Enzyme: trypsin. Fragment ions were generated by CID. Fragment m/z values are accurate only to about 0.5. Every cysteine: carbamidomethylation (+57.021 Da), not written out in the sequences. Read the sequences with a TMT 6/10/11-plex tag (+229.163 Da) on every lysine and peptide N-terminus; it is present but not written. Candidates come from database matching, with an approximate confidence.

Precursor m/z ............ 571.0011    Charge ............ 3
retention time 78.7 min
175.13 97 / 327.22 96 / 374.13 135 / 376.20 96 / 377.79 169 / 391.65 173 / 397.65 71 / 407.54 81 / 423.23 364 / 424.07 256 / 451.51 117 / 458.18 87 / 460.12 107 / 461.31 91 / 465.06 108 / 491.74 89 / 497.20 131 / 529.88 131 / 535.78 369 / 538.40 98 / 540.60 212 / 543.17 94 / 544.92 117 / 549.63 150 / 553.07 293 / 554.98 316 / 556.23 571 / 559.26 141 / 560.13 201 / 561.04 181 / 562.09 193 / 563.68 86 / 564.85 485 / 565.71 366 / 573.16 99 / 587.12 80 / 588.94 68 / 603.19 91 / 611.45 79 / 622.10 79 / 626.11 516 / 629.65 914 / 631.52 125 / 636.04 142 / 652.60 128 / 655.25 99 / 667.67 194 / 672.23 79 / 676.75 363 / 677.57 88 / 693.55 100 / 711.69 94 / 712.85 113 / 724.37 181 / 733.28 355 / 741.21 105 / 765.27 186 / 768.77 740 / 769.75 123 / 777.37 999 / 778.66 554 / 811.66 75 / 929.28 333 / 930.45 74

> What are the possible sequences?
GPLREPCVLTLAR
ID confidence: secure
Runners-up: none found

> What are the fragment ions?
- 175.13: y1
- 460.12: y4
- 672.23: y6
- 929.28: y8
- 529.88: y9++
- 712.85: y12++
- 497.20: b3
- 327.22: b4++
- 391.65: b5++
- 626.11: b9++
- 676.75: b10++
- 733.28: b11++
- 768.77: b12++
- 930.45: y8 13C